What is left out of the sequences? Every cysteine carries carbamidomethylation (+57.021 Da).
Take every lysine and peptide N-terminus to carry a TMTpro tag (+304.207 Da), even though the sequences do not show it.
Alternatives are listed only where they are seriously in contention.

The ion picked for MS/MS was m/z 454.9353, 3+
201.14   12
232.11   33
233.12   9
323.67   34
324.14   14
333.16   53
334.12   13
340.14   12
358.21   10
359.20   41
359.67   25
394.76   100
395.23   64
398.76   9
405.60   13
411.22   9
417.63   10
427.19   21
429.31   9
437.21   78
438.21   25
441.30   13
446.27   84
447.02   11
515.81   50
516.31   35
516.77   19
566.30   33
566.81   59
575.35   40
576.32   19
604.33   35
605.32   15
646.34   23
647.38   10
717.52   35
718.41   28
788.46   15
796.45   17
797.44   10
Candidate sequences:
* LDALAELTGR 99%
Mods: only the fixed ones | Elemental formula: C53[13C]7H104N14[15N]2O19 | Calculated mass: 1361.7839 Da | Backbone bonds with an ion: 6 of 9 | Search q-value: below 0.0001 | Protein: Xylose isomerase-like TIM barrel domain-containing protein (KY5_6938, A0A291QKC0)
Identified fragments: 232.11 (y(2)+); 323.67 (y(6)++); 333.16 (y(3)+); 394.76 (b(5)++); 446.27 (y(4)+); 515.81 (b(7)++); 566.81 (b(8)++); 575.35 (y(5)+); 604.33 (b(3)+); 605.32 (b(3)+ isotope); 646.34 (y(6)+); 647.38 (y(6)+ isotope); 717.52 (b(4)+); 788.46 (b(5)+)

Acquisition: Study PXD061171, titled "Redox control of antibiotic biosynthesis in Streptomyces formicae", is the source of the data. Sample from Streptomyces formicae. Recorded for this sample: material: whole-cell biomass; medium: SFM agar; time: 5 days growth. The digest was prepared with trypsin. The peptide ions were fragmented by CID; the mass spectrometer was Orbitrap Eclipse. The fragment scans are low resolution (about ±0.5 m/z).